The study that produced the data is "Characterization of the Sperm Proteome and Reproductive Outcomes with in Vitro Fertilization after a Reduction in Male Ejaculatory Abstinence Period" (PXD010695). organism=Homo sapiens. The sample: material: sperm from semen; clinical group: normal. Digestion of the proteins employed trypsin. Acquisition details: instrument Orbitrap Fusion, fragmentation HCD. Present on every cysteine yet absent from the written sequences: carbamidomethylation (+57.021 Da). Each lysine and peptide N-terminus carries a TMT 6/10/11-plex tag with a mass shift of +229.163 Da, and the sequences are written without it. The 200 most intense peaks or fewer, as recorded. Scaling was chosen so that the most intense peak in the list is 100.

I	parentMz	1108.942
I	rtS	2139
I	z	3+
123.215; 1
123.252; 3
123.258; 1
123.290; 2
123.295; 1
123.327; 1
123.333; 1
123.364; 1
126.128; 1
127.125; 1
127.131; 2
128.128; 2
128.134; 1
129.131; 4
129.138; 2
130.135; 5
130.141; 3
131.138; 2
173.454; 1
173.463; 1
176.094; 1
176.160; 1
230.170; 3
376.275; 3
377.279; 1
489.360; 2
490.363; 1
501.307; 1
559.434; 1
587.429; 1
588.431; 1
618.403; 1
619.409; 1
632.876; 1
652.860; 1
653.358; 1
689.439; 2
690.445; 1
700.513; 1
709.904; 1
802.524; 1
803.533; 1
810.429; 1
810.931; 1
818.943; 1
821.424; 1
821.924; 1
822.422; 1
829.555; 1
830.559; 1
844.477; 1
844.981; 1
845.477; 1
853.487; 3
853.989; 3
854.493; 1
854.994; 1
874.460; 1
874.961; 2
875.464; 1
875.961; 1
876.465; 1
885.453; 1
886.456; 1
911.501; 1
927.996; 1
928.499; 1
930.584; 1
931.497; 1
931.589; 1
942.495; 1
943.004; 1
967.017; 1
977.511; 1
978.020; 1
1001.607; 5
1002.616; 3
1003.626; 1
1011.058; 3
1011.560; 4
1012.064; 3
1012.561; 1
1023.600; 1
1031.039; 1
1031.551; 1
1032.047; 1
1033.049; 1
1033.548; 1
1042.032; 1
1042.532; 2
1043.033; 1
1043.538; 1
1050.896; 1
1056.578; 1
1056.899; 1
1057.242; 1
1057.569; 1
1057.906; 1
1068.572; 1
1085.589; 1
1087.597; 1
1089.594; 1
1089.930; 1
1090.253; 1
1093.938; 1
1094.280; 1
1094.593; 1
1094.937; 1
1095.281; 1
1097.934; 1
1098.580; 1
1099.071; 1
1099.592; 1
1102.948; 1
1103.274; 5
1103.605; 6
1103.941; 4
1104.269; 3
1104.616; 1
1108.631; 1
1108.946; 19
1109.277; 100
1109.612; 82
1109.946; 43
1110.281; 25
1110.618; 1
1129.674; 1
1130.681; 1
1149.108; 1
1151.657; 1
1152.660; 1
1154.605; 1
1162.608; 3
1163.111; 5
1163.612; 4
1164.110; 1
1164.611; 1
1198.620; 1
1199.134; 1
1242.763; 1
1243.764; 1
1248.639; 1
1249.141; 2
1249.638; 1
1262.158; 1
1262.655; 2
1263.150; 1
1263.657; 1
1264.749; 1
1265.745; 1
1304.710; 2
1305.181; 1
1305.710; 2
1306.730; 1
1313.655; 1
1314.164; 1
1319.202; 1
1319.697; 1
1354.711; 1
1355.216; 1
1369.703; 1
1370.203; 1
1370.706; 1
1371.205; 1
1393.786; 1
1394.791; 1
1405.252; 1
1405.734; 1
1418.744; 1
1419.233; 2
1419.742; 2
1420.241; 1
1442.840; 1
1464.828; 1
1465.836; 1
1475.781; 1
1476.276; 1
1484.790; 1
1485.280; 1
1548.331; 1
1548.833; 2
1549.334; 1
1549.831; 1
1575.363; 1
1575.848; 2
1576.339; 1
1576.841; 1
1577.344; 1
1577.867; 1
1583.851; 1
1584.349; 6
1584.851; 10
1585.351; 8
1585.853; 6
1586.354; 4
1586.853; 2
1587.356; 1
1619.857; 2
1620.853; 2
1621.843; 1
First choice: KLEGDSTDLSDQIAELQAQIAELK with a sodium ion in place of a proton (+21.982 Da) (unlocalised) [90%]
Protein's organism: Homo sapiens | Measured neutral mass: 3323.804 Da
Peaks accounted for:
126.128  tag reporter
127.125  tag reporter
127.131  tag reporter
128.128  tag reporter
128.134  tag reporter
129.131  tag reporter
129.138  tag reporter
130.135  tag reporter
130.141  tag reporter
131.138  tag reporter
230.170  tag ion
376.275  y1
377.279  y1 iso1
489.360  y2
490.363  y2 iso1
501.307  b5^2
559.434  a1
587.429  b1
588.431  b1 iso1
618.403  y3
619.409  y3 iso1
652.860  b8^2
653.358  b8^2 iso1
689.439  y4
690.445  y4 iso1
700.513  b2
802.524  y5
803.533  y5 iso1
810.429  b11^2
810.931  b11^2 iso1
829.555  b3
830.559  b3 iso1
844.477  y13-H2O^2
844.981  y13-NH3^2
845.477  y13-NH3^2 iso1
853.487  y13^2
853.989  y13^2 iso1
854.493  y13^2 iso2
854.994  y13^2 iso3
874.460  b12^2
874.961  b12^2 iso1
875.464  b12^2 iso2
875.961  b12^2 iso3
930.584  y6
931.589  y6 iso1
1001.607  b5
1002.616  b5 iso1
1003.626  b5 iso2
1011.058  y16^2
1011.560  y16^2 iso1
1012.064  y16^2 iso2
1012.561  y16^2 iso3
1042.032  b15^2
1042.532  b15^2 iso1
1043.033  b15^2 iso2
1043.538  b15^2 iso3
1068.572  y17^2
1098.580  b16^2
1102.948  prec-H2O^3
1103.274  prec-NH3^3
1103.605  prec-NH3^3 iso1
1103.941  prec-NH3^3 iso2
1104.269  prec-NH3^3 iso3
1108.946  prec^3
1129.674  y8
1130.681  y8 iso1
1162.608  b17^2
1163.111  b17^2 iso1
1163.612  b17^2 iso2
1164.110  b17^2 iso3
1242.763  y9
1243.764  y9 iso1
1248.639  y21^2
1249.141  y21^2 iso1
1249.638  y21^2 iso2
1262.158  b19^2
1262.655  b19^2 iso1
1263.150  b19^2 iso2
1263.657  b19^2 iso3
1304.710  b8
1305.710  b8 iso1
1369.703  y23^2
1370.203  y23^2 iso1
1370.706  y23^2 iso2
1371.205  y23^2 iso3
1393.786  y10
1394.791  y10 iso1
1418.744  b22^2
1464.828  y11
1465.836  y11 iso1
1619.857  b11
1620.853  b11 iso1
1621.843  b11 iso2